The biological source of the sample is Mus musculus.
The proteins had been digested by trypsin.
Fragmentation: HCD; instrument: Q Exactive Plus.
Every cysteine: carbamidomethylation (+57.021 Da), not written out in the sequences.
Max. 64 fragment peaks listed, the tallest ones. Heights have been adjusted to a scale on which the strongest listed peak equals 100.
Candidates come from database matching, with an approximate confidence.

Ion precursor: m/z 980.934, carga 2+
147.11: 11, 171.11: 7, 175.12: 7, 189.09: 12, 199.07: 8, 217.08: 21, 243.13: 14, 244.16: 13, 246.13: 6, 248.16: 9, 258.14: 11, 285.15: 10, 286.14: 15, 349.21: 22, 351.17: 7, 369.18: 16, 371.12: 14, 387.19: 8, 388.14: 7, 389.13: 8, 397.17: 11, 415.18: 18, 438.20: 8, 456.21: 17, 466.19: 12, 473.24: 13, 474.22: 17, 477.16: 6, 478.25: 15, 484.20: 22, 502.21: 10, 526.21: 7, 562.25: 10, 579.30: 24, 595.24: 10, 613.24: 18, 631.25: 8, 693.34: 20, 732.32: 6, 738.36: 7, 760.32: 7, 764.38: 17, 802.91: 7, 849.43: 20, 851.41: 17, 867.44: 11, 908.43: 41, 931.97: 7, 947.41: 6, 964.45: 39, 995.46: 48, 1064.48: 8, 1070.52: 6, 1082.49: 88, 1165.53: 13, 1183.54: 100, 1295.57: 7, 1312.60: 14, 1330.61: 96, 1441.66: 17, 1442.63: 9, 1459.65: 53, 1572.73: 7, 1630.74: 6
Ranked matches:
- SEN(deam)GLEFTSSGSANTETTK [strong, 90%]
Theoretical neutral mass: 1959.8545 Da
Intensity explained: 72%
Precursor neutral mass: 1959.853 Da
Interpreted peaks: 147.11 = y1+; 171.11 = int(GL); 189.09 = a2+; 199.07 = b2-H2O+; 217.08 = b2+; 243.13 = int(LE); 248.16 = y2+; 286.14 = int(N(deam)GL); 349.21 = y3+; 371.12 = b4-H2O+; 389.13 = b4+; 415.18 = int(EN(deam)GL); 474.22 = a5+; 478.25 = y4+; 484.20 = b5-H2O+; 502.21 = b5+; 579.30 = y5+; 613.24 = b6-H2O+; 631.25 = b6+; 693.34 = y6+; 760.32 = b7-H2O+; 764.38 = y7+; 851.41 = y8+; 908.43 = y9+; 995.46 = y10+; 1064.48 = y11-H2O+; 1082.49 = y11+; 1165.53 = y12-H2O+; 1183.54 = y12+; 1312.60 = y13-H2O+; 1330.61 = y13+; 1442.63 = y14-NH3+; 1459.65 = y14+; 1572.73 = y15+